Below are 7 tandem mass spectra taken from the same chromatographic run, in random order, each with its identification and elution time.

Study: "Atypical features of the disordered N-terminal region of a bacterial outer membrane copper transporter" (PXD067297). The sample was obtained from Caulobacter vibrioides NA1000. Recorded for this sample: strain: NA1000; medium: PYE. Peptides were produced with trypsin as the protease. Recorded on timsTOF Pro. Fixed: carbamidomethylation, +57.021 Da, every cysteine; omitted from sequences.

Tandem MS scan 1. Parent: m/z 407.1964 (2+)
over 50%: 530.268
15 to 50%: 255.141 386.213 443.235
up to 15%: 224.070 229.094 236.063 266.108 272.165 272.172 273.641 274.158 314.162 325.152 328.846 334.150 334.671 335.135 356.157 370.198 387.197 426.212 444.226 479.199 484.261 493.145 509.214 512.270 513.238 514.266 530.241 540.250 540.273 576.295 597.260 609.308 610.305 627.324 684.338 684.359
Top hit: EGPSGNPR
Match probability: 0.99
Other possibilities: none found
Fragment annotation: 255.14 = y2-NH3, 272.17 = y2, 314.16 = y6^2, 356.16 = internal PSGN, 386.21 = y3, 426.21 = y4-NH3, 443.24 = y4, 513.24 = y5-NH3, 530.27 = y5, 609.31 = y6-H2O, 627.32 = y6, 684.34 = y7
Retention time: 2.3 min

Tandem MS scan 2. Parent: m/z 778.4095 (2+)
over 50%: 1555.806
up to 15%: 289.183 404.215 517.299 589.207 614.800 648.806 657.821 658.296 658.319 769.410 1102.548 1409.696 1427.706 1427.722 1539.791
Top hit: KLPDADRQDLDAAK
Match probability: 0.99
Other possibilities: none found
Fragment annotation: 289.18 = y3, 404.22 = y4, 517.30 = y5, 648.81 = y12-H2O^2, 657.82 = y12^2, 658.32 = y12^2 M+1, 769.41 = precursor-H2O^2, 1102.55 = y10, 1409.70 = b13, 1427.71 = y13, 1555.81 = precursor
Retention time: 16.6 min

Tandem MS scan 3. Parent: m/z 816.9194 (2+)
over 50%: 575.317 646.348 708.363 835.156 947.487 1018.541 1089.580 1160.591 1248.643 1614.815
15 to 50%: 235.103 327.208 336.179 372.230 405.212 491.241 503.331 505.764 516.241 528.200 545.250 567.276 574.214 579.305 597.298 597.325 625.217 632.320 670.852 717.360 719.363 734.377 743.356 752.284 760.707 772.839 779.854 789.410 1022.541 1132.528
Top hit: VTQGSAAAGMIAGLTER
Match probability: 0.99
Other possibilities: none found
Fragment annotation: 405.21 = y3, 575.32 = y5, 597.30 = b7-H2O, 646.35 = y6, 708.36 = y15-NH3^2, 743.36 = b9, 947.49 = y9, 1018.54 = y10, 1089.58 = y11, 1160.59 = y12
Retention time: 38.8 min

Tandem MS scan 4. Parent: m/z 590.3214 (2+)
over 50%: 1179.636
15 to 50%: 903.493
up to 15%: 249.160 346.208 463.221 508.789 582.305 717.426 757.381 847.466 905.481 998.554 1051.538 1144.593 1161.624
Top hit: YIGEDKKAGAK
Match probability: 0.99
Other possibilities: none found
Fragment annotation: 249.16 = a2, 346.21 = y4, 463.22 = b4, 508.79 = y10^2, 717.43 = y7, 903.49 = y9, 905.48 = b8, 998.55 = y10-H2O, 1179.64 = precursor
Retention time: 8.3 min

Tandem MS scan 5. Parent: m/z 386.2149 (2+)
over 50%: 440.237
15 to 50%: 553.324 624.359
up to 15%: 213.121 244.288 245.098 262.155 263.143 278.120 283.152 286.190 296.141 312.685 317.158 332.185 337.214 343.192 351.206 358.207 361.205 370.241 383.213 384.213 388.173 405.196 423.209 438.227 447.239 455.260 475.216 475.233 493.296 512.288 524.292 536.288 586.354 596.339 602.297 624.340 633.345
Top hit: FAIGAHR
Match probability: 0.95
Other possibilities: none found
Fragment annotation: 312.69 = y6^2, 383.21 = y3, 423.21 = y4-NH3, 440.24 = y4, 536.29 = y5-NH3, 553.32 = y5, 624.36 = y6
Retention time: 16.1 min

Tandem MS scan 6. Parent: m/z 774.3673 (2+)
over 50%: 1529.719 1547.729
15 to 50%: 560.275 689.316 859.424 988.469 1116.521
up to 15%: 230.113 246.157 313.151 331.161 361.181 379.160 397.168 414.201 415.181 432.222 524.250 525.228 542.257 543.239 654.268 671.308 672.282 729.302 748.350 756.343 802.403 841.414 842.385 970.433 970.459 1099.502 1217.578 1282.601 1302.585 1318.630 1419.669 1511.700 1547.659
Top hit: QTTTQEGIEQADAR
Match probability: 0.99
Other possibilities: none found
Fragment annotation: 230.11 = b2, 246.16 = y2, 313.15 = b3-H2O, 331.16 = b3, 361.18 = y3, 414.20 = b4-H2O, 415.18 = b4-NH3, 432.22 = y4, 542.26 = b5-H2O, 543.24 = b5-NH3, 560.28 = b5, 671.31 = b6-H2O, 672.28 = b6-NH3, 689.32 = b6, 729.30 = b7-NH3, 802.40 = y7, 841.41 = b8-H2O, 842.39 = b8-NH3, 859.42 = b8, 970.46 = b9-H2O, 988.47 = b9, 1099.50 = b10-NH3, 1116.52 = b10, 1217.58 = y11, 1302.59 = b12, 1318.63 = y12, 1419.67 = y13, 1547.73 = precursor
Retention time: 15.3 min

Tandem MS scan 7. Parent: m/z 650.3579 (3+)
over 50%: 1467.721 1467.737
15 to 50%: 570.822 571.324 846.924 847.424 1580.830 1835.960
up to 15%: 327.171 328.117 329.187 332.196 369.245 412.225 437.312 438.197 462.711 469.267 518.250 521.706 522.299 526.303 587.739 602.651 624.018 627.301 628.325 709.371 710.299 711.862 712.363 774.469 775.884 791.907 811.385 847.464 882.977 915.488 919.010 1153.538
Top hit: LAALIPDDPKVAEQLAER
Match probability: 0.99
Other possibilities: none found
Fragment annotation: 369.25 = b4, 522.30 = y9^2, 570.82 = y10^2, 571.32 = y10^2 M+1, 628.33 = y11^2, 847.46 = y15^2, 882.98 = y16^2, 915.49 = y8, 1467.74 = y13, 1580.83 = y14, 1835.96 = y17
Retention time: 41.0 min